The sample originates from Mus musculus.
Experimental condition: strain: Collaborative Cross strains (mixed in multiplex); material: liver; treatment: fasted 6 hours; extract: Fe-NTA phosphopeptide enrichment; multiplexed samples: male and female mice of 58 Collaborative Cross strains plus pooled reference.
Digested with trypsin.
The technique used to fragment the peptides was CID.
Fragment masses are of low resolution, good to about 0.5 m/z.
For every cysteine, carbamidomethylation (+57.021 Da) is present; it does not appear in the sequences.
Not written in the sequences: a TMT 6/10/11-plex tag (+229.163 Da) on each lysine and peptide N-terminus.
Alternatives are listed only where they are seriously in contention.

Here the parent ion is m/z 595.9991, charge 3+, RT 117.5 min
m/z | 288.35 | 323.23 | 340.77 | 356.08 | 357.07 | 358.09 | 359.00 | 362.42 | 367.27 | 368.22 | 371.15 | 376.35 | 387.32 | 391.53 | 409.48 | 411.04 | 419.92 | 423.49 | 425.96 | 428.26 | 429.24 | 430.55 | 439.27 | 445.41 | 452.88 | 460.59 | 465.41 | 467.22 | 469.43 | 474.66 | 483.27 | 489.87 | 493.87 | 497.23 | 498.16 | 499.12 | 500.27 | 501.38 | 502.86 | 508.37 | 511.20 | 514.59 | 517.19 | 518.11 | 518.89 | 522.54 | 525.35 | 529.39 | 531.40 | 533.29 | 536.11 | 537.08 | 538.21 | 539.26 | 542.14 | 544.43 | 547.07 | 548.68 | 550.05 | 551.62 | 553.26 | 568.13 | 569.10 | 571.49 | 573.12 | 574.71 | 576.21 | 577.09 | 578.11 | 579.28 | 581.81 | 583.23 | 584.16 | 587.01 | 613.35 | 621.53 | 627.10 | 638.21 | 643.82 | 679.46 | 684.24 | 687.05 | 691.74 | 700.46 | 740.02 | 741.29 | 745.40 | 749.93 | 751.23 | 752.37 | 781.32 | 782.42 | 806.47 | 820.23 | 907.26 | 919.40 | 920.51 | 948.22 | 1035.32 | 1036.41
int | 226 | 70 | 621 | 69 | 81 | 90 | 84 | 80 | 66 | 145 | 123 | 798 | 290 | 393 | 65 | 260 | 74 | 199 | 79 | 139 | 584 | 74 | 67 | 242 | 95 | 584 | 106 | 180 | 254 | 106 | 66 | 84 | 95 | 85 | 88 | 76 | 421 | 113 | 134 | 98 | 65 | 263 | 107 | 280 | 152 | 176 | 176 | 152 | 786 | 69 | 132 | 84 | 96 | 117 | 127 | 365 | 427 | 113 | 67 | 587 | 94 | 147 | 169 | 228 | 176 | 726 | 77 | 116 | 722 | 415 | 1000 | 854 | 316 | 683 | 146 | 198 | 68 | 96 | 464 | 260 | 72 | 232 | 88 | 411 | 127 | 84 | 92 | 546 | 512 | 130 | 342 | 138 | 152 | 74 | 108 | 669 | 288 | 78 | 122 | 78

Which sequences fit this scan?
AGAPGPASS(ph)PALLVLR 0.90; or AGAPGPAS(ph)SPALLVLR 0.05

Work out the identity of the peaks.
583.23: b5; 587.01: b11++; 551.62: b10++; 429.24: b3; 749.93: b14++; 751.23: b7; 643.82: b12++; 500.27: y4; 700.46: b13++; 781.32: y7; 584.16: b5 iso1; 387.32: y3; 518.11: y9++; 679.46: y13++; 806.47: b15++; 613.35: y5; 782.42: y7 iso1; 752.37: b7 iso1; 501.38: y4 iso1; 474.66: y8++; 538.21: b11-H3PO4++; 358.09: b2; 425.96: y8-H3PO4++; 419.92: b8++; 684.24: y6; 483.27: y4-NH3

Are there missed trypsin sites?
Missed sites: 0.

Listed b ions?
b2, b3, b5, b7, b8, b10, b11, b12, b13, b14 and b15.

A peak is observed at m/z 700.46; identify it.
At m/z 700.46 the ion is b13++, which denotes the first 13 residues (AGAPGPASSPALL), charge 2+.